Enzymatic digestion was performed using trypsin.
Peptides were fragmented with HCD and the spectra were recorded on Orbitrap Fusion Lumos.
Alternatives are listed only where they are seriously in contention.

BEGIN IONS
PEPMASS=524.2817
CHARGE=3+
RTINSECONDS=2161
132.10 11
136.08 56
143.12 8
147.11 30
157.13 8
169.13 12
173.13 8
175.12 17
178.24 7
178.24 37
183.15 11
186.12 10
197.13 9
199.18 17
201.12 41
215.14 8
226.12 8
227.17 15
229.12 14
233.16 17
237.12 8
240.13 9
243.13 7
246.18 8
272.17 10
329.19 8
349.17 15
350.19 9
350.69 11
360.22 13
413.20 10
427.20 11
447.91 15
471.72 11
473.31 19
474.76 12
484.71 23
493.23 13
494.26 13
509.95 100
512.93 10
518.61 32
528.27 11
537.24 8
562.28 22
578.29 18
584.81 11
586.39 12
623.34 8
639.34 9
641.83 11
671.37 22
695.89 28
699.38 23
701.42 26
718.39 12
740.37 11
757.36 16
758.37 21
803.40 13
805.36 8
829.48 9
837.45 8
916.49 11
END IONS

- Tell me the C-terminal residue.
  Lysine, K.

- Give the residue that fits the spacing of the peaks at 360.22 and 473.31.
  Peak-to-peak difference 113.09; matches leucine or isoleucine (L/I), residue mass 113.08.

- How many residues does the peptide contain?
  Number of residues: 12.

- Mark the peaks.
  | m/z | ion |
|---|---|
| 147.11 | y1 |
| 246.18 | y2 |
| 360.22 | y3 |
| 473.31 | y4 |
| 586.39 | y5 |
| 701.42 | y6 |
| 829.48 | y7 |
| 639.34 | y10++ |
| 695.89 | y11++ |
| 493.23 | b7++ |
| 427.20 | b6-NH3++ |
| 484.71 | b7-NH3++ |
| 518.61 | prec-NH3+++ |
| 136.08 | immonium Y |

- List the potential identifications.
  1) [Carbamyl]-HLREYQDLLNVK (0.85)

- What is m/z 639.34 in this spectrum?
  m/z 639.34 is assigned as y10++, that is, the last 10 residues (REYQDLLNVK), charge 2+.

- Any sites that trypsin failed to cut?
  Cleavage was missed after R3, for a total of 1.

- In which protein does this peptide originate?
  Alpha-internexin (INA, Q16352), residues 375 to 386; number of other genes with the same peptide: 3.